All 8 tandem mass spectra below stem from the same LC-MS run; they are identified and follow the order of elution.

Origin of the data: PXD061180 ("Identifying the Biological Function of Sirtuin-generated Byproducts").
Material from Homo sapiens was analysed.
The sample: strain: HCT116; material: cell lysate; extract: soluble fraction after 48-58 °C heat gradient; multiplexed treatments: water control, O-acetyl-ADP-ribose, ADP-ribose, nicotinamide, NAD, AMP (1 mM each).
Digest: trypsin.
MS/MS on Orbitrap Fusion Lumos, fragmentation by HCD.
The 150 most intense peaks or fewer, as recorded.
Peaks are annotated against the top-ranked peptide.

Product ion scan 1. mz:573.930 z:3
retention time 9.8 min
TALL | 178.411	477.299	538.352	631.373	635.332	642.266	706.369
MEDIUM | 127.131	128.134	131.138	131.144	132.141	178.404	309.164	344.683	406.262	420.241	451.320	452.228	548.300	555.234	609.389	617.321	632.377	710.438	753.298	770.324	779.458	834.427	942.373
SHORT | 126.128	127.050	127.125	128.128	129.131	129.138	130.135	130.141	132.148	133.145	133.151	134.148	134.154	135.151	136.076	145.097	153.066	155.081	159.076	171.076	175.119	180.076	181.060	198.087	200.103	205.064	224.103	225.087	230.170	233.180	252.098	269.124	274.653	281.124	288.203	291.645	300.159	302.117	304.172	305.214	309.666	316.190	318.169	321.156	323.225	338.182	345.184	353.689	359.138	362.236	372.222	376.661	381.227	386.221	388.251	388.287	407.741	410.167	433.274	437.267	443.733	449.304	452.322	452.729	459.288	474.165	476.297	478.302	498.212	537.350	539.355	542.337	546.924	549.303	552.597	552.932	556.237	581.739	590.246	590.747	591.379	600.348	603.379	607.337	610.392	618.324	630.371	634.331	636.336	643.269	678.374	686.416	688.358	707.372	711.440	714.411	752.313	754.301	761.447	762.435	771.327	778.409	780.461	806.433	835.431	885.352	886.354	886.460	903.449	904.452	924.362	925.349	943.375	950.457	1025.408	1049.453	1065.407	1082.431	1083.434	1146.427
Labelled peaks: 175.119 y1 | 338.182 y2 | 498.212 y3 | 555.234 y4 | 642.266 y5 | 770.324 y6 | 885.352 y7 | 942.373 y8 | 1146.427 y10 | 406.262 b1 | 477.299 b2 | 631.373 b4 | 778.409 b5 | 950.457 b7 | 321.156 y2-NH3 | 752.313 y6-H2O | 753.298 y6-NH3 | 376.661 y6-H2O²⁺ | 924.362 y8-H2O | 925.349 y8-NH3 | 1025.408 y9-CH4SO | 1082.431 y10-CH4SO | 459.288 b2-H2O | 714.411 b5-CH4SO | 886.460 b7-CH4SO | 449.304 a2 | 603.379 a4 | 552.597 parent-CH4SO³⁺ | 302.117 internal PGM[Oxidation] | 359.138 internal PGM[Oxidation]G | 474.165 internal PGM[Oxidation]GD | 136.076 immonium Y | 305.214 cleaved tag | 126.128 reporter ion | 127.125 reporter ion | 127.131 reporter ion | 128.128 reporter ion | 128.134 reporter ion | 129.131 reporter ion | 129.138 reporter ion | 130.135 reporter ion | 130.141 reporter ion | 131.138 reporter ion | 131.144 reporter ion | 132.141 reporter ion | 132.148 reporter ion | 133.145 reporter ion | 133.151 reporter ion | 134.148 reporter ion | 134.154 reporter ion | 135.151 reporter ion | 478.302 b2 M+1 | 552.932 parent-CH4SO³⁺ M+1 | 556.237 y4 M+1 | 632.377 b4 M+1 | 643.269 y5 M+1 | 754.301 y6-NH3 M+1 | 771.327 y6 M+1 | 886.354 y7 M+1 | 943.375 y8 M+1 | 1083.434 y10-CH4SO M+1
Putative peptide: [TMTpro]-TAPGM[Oxidation]GDQSGC[Carbamidomethyl]YR (prob. 99%)
Explained intensity: 49%; Cleavages seen: 12 of 12

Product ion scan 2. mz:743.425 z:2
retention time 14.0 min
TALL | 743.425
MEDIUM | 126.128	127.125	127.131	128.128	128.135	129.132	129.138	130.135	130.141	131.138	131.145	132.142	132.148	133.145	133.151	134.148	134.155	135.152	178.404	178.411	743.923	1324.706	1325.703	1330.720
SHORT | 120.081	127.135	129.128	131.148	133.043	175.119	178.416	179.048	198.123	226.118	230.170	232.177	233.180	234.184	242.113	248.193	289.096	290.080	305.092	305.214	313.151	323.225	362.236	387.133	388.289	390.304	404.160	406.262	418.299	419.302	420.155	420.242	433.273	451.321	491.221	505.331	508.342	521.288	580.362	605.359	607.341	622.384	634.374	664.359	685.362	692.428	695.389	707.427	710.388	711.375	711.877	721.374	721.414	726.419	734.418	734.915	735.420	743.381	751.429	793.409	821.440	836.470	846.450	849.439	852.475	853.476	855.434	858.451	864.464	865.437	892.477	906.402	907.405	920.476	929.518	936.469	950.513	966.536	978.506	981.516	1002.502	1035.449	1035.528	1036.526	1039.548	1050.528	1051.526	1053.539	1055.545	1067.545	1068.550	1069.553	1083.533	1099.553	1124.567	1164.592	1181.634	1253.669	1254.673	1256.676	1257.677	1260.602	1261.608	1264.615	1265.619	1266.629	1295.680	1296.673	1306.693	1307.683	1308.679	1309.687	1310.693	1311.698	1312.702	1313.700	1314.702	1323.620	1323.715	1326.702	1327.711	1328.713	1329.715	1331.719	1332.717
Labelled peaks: 451.321 y1 | 508.342 y2 | 622.384 y3 | 751.429 y4 | 852.475 y5 | 981.516 y6 | 1068.550 y7 | 418.299 b1 | 505.331 b2 | 634.374 b3 | 735.420 b4 | 864.464 b5 | 978.506 b6 | 1035.528 b7 | 605.359 y3-NH3 | 1051.526 y7-NH3 | 846.450 b5-H2O | 390.304 a1 | 707.427 a4 | 836.470 a5 | 950.513 a6 | 734.418 parent-H2O²⁺ | 734.915 parent-NH3²⁺ | 743.425 parent²⁺ | 305.214 cleaved tag | 126.128 reporter ion | 127.125 reporter ion | 127.131 reporter ion | 127.135 reporter ion | 128.128 reporter ion | 128.135 reporter ion | 129.128 reporter ion | 129.132 reporter ion | 129.138 reporter ion | 130.135 reporter ion | 130.141 reporter ion | 131.138 reporter ion | 131.145 reporter ion | 131.148 reporter ion | 132.142 reporter ion | 132.148 reporter ion | 133.145 reporter ion | 133.151 reporter ion | 134.148 reporter ion | 134.155 reporter ion | 135.152 reporter ion | 419.302 b1 M+1 | 743.923 parent²⁺ M+1 | 853.476 y5 M+1 | 1036.526 b7 M+1 | 1069.553 y7 M+1
Putative peptide: [TMTpro]-LSETENGK[TMTpro] (prob. 99%)
Explained intensity: 64%; Cleavages seen: 7 of 7; Protein's organism: Homo sapiens

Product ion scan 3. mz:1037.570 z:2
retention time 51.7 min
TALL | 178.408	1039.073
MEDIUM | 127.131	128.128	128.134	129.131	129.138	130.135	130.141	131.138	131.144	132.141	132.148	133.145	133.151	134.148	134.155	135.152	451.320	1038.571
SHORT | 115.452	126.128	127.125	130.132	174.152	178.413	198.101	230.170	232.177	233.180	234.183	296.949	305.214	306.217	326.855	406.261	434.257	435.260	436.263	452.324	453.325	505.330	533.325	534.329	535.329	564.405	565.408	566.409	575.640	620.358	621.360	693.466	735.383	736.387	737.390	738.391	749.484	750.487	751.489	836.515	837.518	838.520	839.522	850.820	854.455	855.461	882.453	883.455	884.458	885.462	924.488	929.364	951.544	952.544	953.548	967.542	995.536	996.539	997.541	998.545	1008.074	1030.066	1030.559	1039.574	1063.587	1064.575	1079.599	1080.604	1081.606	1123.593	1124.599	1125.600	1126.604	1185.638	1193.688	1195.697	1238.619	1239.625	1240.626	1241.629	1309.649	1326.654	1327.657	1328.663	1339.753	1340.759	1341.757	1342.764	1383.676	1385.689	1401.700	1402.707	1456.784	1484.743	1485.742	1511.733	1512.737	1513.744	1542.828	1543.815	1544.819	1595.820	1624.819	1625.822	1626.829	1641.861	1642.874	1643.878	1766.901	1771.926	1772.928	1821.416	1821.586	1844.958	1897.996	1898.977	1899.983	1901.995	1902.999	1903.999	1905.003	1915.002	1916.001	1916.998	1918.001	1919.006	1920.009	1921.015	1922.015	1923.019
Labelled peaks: 451.320 y1 | 564.405 y2 | 749.484 y4 | 836.515 y5 | 951.544 y6 | 1079.599 y7 | 1339.753 y9 | 434.257 b1 | 533.325 b2 | 620.358 b3 | 735.383 b4 | 882.453 b5 | 995.536 b6 | 1123.593 b7 | 1238.619 b8 | 406.261 a1 | 505.330 a2 | 854.455 a5 | 967.542 a6 | 305.214 cleaved tag | 126.128 reporter ion | 127.125 reporter ion | 127.131 reporter ion | 128.128 reporter ion | 128.134 reporter ion | 129.131 reporter ion | 129.138 reporter ion | 130.132 reporter ion | 130.135 reporter ion | 130.141 reporter ion | 131.138 reporter ion | 131.144 reporter ion | 132.141 reporter ion | 132.148 reporter ion | 133.145 reporter ion | 133.151 reporter ion | 134.148 reporter ion | 134.155 reporter ion | 135.152 reporter ion | 306.217 cleaved tag M+1 | 435.260 b1 M+1 | 452.324 y1 M+1 | 453.325 y1 M+2 | 534.329 b2 M+1 | 535.329 b2 M+2 | 621.360 b3 M+1 | 855.461 a5 M+1 | 1080.604 y7 M+1 | 1081.606 y7 M+2
Putative peptide: [TMTpro]-EVSDFIQDSGQIK[TMTpro] (prob. 99%)
Explained intensity: 46%; Cleavages seen: 11 of 12; Protein's organism: Homo sapiens

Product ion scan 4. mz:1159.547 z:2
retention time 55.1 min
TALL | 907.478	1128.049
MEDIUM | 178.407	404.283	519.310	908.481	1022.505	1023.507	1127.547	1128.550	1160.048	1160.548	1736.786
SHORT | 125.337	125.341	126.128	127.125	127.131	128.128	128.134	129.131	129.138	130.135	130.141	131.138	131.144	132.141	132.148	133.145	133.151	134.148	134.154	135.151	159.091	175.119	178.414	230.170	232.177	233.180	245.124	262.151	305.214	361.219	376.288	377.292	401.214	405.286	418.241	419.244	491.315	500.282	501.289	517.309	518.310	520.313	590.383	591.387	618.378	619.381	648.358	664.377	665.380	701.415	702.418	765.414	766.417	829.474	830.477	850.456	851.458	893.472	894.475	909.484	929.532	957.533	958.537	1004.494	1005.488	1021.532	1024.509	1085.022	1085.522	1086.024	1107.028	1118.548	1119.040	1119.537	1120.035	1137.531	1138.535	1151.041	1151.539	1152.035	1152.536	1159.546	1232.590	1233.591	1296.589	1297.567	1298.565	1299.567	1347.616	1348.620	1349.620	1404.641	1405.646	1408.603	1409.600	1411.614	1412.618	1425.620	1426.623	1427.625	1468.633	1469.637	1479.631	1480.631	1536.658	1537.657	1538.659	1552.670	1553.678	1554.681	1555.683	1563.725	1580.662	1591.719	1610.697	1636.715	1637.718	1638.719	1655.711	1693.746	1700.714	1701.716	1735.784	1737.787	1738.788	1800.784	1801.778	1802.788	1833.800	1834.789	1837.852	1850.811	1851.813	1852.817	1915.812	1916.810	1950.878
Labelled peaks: 175.119 y1 | 262.151 y2 | 361.219 y3 | 418.241 y4 | 517.309 y5 | 664.377 y6 | 850.456 y7 | 907.478 y8 | 1022.505 y9 | 1137.531 y10 | 1297.567 y11 | 1425.620 y12 | 1553.678 y13 | 1700.714 y14 | 404.283 b1 | 519.310 b2 | 618.378 b3 | 765.414 b4 | 893.472 b5 | 1021.532 b6 | 1296.589 b8 | 1411.614 b9 | 1468.633 b10 | 245.124 y2-NH3 | 401.214 y4-NH3 | 500.282 y5-NH3 | 1408.603 y12-NH3 | 1536.658 y13-NH3 | 1735.784 y15-CH4SO | 1850.811 y16-CH4SO | 701.415 b4-CH4SO | 829.474 b5-CH4SO | 957.533 b6-CH4SO | 1232.590 b8-CH4SO | 1347.616 b9-CH4SO | 1404.641 b10-CH4SO | 1636.715 b11-H2O | 1737.787 b12-CH4SO | 376.288 a1 | 491.315 a2 | 590.383 a3 | 1127.547 parent-CH4SO²⁺ | 1151.041 parent-NH3²⁺ | 1159.546 parent²⁺ | 159.091 immonium W | 305.214 cleaved tag | 126.128 reporter ion | 127.125 reporter ion | 127.131 reporter ion | 128.128 reporter ion | 128.134 reporter ion | 129.131 reporter ion | 129.138 reporter ion | 130.135 reporter ion | 130.141 reporter ion | 131.138 reporter ion | 131.144 reporter ion | 132.141 reporter ion | 132.148 reporter ion | 133.145 reporter ion | 133.151 reporter ion | 134.148 reporter ion | 134.154 reporter ion | 135.151 reporter ion | 377.292 a1 M+1 | 405.286 b1 M+1 | 419.244 y4 M+1 | 518.310 y5 M+1 | 520.313 b2 M+1 | 591.387 a3 M+1 | 619.381 b3 M+1 | 665.380 y6 M+1 | 702.418 b4-CH4SO M+1 | 766.417 b4 M+1 | 830.477 b5-CH4SO M+1 | 851.458 y7 M+1 | 894.475 b5 M+1 | 908.481 y8 M+1 | 909.484 y8 M+2 | 958.537 b6-CH4SO M+1 | 1023.507 y9 M+1 | 1024.509 y9 M+2 | 1138.535 y10 M+1 | 1151.539 parent-NH3²⁺ M+1 | 1152.035 parent-NH3²⁺ M+2 | 1152.536 parent-NH3²⁺ M+3 | 1233.591 b8-CH4SO M+1 | 1298.565 y11 M+1 | 1299.567 y11 M+2 | 1348.620 b9-CH4SO M+1 | 1349.620 b9-CH4SO M+2 | 1405.646 b10-CH4SO M+1 | 1409.600 y12-NH3 M+1 | 1412.618 b9 M+1 | 1426.623 y12 M+1 | 1427.625 y12 M+2 | 1469.637 b10 M+1 | 1537.657 y13-NH3 M+1 | 1538.659 y13-NH3 M+2 | 1554.681 y13 M+1 | 1555.683 y13 M+2 | 1701.716 y14 M+1 | 1738.788 b12-CH4SO M+1
Putative peptide: [TMTpro]-VDVM[Oxidation]QQC[Carbamidomethyl]DDGWFVGVSR (prob. 99%)
Explained intensity: 67%; Cleavages seen: 16 of 16; Protein's organism: Homo sapiens

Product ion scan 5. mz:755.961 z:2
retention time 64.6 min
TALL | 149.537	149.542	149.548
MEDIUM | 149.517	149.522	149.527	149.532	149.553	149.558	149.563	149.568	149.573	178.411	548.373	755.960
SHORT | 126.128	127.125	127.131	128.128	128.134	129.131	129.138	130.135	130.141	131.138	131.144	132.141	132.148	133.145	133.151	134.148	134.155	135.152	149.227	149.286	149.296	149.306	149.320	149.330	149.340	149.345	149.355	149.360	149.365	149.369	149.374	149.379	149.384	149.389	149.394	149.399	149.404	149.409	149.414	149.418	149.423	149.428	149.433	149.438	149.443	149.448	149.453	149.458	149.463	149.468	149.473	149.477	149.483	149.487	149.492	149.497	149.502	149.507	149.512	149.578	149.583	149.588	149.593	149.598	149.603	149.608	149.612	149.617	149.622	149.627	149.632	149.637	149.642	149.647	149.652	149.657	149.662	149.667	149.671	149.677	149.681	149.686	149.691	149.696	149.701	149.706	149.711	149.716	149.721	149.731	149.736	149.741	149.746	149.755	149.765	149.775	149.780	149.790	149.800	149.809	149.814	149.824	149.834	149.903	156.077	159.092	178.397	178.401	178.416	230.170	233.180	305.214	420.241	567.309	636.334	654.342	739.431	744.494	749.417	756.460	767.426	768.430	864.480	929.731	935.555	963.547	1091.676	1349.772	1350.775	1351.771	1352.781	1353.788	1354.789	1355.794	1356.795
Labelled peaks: 548.373 y2 | 744.494 y4 | 1091.676 y7 | 420.241 b1 | 567.309 b2 | 654.342 b3 | 767.426 b4 | 864.480 b5 | 963.547 b6 | 636.334 b3-H2O | 749.417 b4-H2O | 739.431 a4 | 935.555 a6 | 755.960 parent²⁺ | 305.214 cleaved tag | 126.128 reporter ion | 127.125 reporter ion | 127.131 reporter ion | 128.128 reporter ion | 128.134 reporter ion | 129.131 reporter ion | 129.138 reporter ion | 130.135 reporter ion | 130.141 reporter ion | 131.138 reporter ion | 131.144 reporter ion | 132.141 reporter ion | 132.148 reporter ion | 133.145 reporter ion | 133.151 reporter ion | 134.148 reporter ion | 134.155 reporter ion | 135.152 reporter ion | 756.460 parent²⁺ M+1 | 768.430 b4 M+1
Putative peptide: [TMTpro]-DFSLPVPK[TMTpro] (prob. 90%)
Explained intensity: 23%; Cleavages seen: 6 of 7; Protein's organism: Homo sapiens

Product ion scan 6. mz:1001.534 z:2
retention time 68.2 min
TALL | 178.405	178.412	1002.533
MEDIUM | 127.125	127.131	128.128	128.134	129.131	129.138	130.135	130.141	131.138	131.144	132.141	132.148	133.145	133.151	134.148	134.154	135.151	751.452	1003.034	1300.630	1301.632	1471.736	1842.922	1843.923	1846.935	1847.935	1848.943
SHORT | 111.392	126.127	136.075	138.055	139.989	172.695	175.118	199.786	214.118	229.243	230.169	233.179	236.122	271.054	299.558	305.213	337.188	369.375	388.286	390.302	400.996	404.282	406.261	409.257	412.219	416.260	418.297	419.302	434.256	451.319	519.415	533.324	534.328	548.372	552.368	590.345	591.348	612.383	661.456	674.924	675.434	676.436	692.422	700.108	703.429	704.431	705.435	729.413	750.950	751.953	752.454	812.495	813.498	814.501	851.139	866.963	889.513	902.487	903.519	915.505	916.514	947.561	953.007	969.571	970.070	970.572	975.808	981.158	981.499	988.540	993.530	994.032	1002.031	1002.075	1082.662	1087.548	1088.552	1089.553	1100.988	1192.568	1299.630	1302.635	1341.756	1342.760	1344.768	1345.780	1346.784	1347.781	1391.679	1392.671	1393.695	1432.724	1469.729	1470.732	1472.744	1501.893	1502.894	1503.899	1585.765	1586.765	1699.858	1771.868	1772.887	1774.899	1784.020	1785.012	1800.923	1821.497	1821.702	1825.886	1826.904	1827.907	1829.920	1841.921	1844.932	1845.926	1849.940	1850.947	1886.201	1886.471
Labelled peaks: 175.118 y1 | 416.260 y3 | 612.383 y5 | 812.495 y7 | 1087.548 y9 | 1299.630 y11 | 1469.729 y13 | 418.297 b1 | 533.324 b2 | 590.345 b3 | 703.429 b4 | 915.505 b6 | 390.302 a1 | 675.434 a4 | 305.213 cleaved tag | 126.127 reporter ion | 127.125 reporter ion | 127.131 reporter ion | 128.128 reporter ion | 128.134 reporter ion | 129.131 reporter ion | 129.138 reporter ion | 130.135 reporter ion | 130.141 reporter ion | 131.138 reporter ion | 131.144 reporter ion | 132.141 reporter ion | 132.148 reporter ion | 133.145 reporter ion | 133.151 reporter ion | 134.148 reporter ion | 134.154 reporter ion | 135.151 reporter ion | 419.302 b1 M+1 | 534.328 b2 M+1 | 591.348 b3 M+1 | 676.436 a4 M+1 | 704.431 b4 M+1 | 705.435 b4 M+2 | 916.514 b6 M+1
Putative peptide: [TMTpro]-LDGIPDC[Carbamidomethyl]DISPVQIR (prob. 90%)
Explained intensity: 36%; Cleavages seen: 9 of 14; Protein's organism: Homo sapiens

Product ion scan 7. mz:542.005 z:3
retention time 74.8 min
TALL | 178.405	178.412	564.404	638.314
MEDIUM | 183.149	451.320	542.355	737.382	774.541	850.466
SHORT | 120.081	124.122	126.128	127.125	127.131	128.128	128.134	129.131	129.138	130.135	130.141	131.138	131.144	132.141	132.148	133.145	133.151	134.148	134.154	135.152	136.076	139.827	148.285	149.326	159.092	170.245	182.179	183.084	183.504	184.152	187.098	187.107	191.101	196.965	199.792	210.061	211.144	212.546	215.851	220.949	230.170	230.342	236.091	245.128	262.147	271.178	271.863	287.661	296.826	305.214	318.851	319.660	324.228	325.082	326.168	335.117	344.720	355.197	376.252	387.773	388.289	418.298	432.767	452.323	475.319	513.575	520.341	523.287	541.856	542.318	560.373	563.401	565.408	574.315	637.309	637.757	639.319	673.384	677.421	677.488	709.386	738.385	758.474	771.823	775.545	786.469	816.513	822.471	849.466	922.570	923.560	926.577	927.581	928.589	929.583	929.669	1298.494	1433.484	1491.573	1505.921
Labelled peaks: 451.320 y1 | 564.404 y2 | 677.488 y3 | 774.541 y4 | 387.773 y4²⁺ | 376.252 b1 | 523.287 b2 | 638.314 b3 | 737.382 b4 | 850.466 b5 | 574.315 b3-CH4SO | 673.384 b4-CH4SO | 786.469 b5-CH4SO | 709.386 a4 | 822.471 a5 | 324.228 internal LPI | 305.214 cleaved tag | 126.128 reporter ion | 127.125 reporter ion | 127.131 reporter ion | 128.128 reporter ion | 128.134 reporter ion | 129.131 reporter ion | 129.138 reporter ion | 130.135 reporter ion | 130.141 reporter ion | 131.138 reporter ion | 131.144 reporter ion | 132.141 reporter ion | 132.148 reporter ion | 133.145 reporter ion | 133.151 reporter ion | 134.148 reporter ion | 134.154 reporter ion | 135.152 reporter ion | 452.323 y1 M+1 | 565.408 y2 M+1 | 639.319 b3 M+1 | 738.385 b4 M+1 | 775.545 y4 M+1
Putative peptide: [TMTpro]-AM[Oxidation]DVLPILK[TMTpro] (prob. 99%)
Explained intensity: 53%; Cleavages seen: 8 of 8; Protein's organism: Homo sapiens

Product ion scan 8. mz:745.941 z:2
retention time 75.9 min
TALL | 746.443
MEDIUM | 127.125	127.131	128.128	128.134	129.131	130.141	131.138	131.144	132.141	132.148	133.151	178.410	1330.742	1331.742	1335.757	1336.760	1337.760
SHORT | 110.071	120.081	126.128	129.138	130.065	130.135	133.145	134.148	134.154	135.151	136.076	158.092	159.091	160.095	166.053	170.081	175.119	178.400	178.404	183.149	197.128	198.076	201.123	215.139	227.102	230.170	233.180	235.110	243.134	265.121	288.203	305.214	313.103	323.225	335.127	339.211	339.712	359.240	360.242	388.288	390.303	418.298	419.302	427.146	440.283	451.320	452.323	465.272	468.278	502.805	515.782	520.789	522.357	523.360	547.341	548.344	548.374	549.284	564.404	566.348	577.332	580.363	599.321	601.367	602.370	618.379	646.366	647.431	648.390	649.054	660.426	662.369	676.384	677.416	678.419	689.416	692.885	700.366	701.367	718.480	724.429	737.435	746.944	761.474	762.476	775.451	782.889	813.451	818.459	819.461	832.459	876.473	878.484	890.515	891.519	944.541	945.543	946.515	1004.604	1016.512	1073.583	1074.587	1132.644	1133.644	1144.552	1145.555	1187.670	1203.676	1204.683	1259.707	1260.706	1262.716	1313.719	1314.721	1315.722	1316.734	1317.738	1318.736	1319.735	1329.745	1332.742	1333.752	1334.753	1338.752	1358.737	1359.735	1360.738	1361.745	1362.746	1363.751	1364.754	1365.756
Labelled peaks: 175.119 y1 | 288.203 y2 | 359.240 y3 | 601.367 y5 | 944.541 y8 | 1073.583 y9 | 418.298 b1 | 547.341 b2 | 660.426 b3 | 761.474 b4 | 890.515 b5 | 1132.644 b7 | 1203.676 b8 | 158.092 y1-NH3 | 813.451 y7-H2O | 390.303 a1 | 305.214 cleaved tag | 126.128 reporter ion | 127.125 reporter ion | 127.131 reporter ion | 128.128 reporter ion | 128.134 reporter ion | 129.131 reporter ion | 129.138 reporter ion | 130.135 reporter ion | 130.141 reporter ion | 131.138 reporter ion | 131.144 reporter ion | 132.141 reporter ion | 132.148 reporter ion | 133.145 reporter ion | 133.151 reporter ion | 134.148 reporter ion | 134.154 reporter ion | 135.151 reporter ion | 360.242 y3 M+1 | 419.302 b1 M+1 | 548.344 b2 M+1 | 891.519 b5 M+1
Putative peptide: [TMTpro]-LELTELEAIR (prob. 90%)
Explained intensity: 41%; Cleavages seen: 8 of 9; Protein's organism: Homo sapiens